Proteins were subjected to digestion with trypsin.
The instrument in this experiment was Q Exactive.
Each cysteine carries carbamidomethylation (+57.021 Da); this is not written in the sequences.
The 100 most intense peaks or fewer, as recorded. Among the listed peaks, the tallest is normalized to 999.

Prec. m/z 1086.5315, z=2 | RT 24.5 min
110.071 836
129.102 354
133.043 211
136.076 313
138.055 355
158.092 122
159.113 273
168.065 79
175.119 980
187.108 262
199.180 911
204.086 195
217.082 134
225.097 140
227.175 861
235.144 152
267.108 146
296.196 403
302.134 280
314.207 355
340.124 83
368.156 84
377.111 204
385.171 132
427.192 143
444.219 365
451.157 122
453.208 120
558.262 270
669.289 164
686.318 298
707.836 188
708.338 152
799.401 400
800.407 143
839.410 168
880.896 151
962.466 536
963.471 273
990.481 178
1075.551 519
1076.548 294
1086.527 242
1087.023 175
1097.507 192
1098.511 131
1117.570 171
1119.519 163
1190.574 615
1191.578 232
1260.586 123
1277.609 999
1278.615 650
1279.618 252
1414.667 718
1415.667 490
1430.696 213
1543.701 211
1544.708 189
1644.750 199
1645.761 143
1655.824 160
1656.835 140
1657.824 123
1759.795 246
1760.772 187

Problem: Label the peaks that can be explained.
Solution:
mz,ion
175.119,y1
444.219,y4
558.262,y5
686.318,y6
799.401,y7
962.466,y8
1075.551,y9
1190.574,y10
1277.609,y11
1414.667,y12
707.836,y12^2+
1543.701,y13
1644.750,y14
1759.795,y15
227.175,b2
314.207,b3
1097.507,b10
158.092,y1-NH3
427.192,y4-NH3
669.289,y6-NH3
1260.586,y11-NH3
296.196,b3-H2O
199.180,a2
1086.527,precursor^2+
159.113,internal-SV-CO
187.108,internal-SV
217.082,internal-DT
225.097,internal-HS
267.108,internal-EH
302.134,internal-SVD
340.124,internal-HSD
368.156,internal-TEH
453.208,internal-HSDI
110.071,imm. H
136.076,imm. Y
708.338,y12^2+ iso1
800.407,y7 iso1
963.471,y8 iso1
1076.548,y9 iso1
1087.023,precursor^2+ iso1
1098.511,b10 iso1
1191.578,y10 iso1
1278.615,y11 iso1
1279.618,y11 iso2
1415.667,y12 iso1
1544.708,y13 iso1
1645.761,y14 iso1

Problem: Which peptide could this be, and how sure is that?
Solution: LISVDTEHSDIYLQNGPDR (99%)

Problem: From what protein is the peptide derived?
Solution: Ceruloplasmin (CP, F6PQ46), residues 43 to 61.